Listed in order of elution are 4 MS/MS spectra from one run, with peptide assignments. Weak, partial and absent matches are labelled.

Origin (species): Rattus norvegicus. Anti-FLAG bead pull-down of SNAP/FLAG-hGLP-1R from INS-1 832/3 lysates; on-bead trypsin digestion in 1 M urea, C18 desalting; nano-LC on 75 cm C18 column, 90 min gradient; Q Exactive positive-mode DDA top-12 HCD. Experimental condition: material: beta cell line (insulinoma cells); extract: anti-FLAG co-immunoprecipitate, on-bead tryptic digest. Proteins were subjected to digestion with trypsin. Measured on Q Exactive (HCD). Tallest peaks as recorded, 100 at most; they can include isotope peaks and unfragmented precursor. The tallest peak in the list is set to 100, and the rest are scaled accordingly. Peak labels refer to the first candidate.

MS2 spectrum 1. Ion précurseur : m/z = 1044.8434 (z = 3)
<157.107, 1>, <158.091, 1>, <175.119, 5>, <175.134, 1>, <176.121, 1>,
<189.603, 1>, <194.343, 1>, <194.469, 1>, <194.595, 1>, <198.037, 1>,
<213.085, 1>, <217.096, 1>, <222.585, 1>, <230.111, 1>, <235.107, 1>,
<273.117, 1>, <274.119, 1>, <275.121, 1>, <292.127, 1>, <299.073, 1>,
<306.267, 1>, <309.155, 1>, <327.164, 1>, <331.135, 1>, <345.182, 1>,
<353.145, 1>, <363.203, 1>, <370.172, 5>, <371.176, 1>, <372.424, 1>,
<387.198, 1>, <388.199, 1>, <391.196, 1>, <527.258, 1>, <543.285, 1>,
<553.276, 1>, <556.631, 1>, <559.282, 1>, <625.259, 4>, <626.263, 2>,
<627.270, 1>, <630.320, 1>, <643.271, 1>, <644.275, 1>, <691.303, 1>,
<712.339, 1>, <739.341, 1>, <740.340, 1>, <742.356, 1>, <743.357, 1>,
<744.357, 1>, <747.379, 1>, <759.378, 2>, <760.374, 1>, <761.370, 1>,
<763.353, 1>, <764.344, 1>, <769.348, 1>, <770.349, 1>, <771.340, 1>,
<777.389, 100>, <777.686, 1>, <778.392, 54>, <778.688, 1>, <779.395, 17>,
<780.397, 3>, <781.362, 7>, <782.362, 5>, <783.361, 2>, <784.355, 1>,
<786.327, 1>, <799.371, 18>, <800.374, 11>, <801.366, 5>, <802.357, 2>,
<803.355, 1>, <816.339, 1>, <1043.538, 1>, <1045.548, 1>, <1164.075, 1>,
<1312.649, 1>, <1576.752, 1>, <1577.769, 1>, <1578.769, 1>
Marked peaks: none made
Proposed sequence: unassigned

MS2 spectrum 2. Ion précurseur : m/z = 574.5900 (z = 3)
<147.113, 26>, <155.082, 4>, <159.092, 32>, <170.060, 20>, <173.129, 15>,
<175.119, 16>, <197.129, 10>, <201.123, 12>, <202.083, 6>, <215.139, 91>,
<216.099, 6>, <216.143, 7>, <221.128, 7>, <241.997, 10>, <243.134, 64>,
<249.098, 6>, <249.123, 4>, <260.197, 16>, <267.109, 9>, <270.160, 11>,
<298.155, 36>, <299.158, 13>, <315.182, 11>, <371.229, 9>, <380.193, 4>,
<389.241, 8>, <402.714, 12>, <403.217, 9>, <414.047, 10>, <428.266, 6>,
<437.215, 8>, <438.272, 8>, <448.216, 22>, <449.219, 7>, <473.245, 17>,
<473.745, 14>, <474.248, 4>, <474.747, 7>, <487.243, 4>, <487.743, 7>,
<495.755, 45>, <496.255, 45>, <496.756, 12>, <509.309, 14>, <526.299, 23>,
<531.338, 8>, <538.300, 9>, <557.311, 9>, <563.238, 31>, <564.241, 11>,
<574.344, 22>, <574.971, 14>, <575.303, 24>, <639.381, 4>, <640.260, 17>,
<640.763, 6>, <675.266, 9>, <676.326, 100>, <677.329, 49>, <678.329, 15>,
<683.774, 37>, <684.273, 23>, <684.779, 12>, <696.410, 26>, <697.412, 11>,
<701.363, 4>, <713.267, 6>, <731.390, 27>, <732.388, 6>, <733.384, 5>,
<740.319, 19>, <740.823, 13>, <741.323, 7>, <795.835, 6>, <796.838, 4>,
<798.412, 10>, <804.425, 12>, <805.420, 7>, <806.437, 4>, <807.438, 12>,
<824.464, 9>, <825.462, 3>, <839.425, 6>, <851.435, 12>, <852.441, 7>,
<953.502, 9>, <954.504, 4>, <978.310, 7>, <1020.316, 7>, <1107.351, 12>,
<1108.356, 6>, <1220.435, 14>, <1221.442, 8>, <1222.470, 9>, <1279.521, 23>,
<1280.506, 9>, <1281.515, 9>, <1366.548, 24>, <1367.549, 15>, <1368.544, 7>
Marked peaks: none made
Proposed sequence: none found

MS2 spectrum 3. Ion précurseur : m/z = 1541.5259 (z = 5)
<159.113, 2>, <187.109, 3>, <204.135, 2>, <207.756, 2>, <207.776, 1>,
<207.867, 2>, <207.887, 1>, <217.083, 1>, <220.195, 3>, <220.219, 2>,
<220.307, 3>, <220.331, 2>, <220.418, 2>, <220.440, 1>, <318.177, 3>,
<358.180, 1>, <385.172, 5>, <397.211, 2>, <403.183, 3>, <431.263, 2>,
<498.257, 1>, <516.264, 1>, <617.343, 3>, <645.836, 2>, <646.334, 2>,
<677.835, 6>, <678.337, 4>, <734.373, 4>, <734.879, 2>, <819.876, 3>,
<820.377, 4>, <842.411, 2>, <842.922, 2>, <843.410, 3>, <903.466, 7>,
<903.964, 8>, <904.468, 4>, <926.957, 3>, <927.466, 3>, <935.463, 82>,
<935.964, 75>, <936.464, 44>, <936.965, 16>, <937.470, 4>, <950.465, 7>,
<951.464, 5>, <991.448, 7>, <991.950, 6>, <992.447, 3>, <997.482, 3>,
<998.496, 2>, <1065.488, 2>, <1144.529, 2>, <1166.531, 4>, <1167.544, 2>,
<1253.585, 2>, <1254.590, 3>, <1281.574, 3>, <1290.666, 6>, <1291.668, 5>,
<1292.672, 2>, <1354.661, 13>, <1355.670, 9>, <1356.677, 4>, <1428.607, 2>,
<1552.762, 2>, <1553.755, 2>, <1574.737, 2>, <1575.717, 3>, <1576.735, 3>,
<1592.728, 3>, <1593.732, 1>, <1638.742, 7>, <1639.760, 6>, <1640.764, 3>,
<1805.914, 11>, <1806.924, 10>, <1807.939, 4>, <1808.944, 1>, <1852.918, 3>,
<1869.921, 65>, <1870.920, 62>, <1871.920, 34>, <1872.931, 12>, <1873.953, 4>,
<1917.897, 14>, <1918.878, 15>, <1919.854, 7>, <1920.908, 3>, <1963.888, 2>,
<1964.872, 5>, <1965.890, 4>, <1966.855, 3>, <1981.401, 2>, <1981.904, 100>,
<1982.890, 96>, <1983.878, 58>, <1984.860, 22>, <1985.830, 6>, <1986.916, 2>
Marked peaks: none made
Proposed sequence: no reliable match

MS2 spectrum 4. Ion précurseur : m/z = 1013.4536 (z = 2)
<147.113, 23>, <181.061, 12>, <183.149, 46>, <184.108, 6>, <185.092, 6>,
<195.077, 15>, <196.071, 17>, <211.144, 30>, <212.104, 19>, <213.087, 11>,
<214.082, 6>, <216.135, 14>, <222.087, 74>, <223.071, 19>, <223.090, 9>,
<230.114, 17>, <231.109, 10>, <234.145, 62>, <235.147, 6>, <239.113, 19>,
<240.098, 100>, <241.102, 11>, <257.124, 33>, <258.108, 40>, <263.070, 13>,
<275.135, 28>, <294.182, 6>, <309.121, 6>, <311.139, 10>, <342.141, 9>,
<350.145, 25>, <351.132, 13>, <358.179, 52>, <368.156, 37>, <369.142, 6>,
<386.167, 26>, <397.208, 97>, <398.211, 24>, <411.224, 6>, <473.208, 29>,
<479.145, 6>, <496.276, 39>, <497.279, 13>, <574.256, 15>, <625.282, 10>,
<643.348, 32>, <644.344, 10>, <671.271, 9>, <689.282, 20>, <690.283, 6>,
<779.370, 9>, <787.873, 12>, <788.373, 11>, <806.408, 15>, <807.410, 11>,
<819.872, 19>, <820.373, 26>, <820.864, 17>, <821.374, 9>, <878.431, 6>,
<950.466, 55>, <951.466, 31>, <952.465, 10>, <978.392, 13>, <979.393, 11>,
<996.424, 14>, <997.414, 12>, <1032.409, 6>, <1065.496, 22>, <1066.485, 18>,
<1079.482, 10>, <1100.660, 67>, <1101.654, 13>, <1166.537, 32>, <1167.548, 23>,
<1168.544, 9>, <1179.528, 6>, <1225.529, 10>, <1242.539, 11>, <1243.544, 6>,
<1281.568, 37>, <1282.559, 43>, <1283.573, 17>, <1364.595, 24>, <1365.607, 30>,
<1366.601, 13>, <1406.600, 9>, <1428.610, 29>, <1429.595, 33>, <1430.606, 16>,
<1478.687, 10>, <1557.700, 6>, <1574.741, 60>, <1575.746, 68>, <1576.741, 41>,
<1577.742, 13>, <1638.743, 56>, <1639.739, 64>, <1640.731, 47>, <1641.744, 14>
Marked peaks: none made
Proposed sequence: unassigned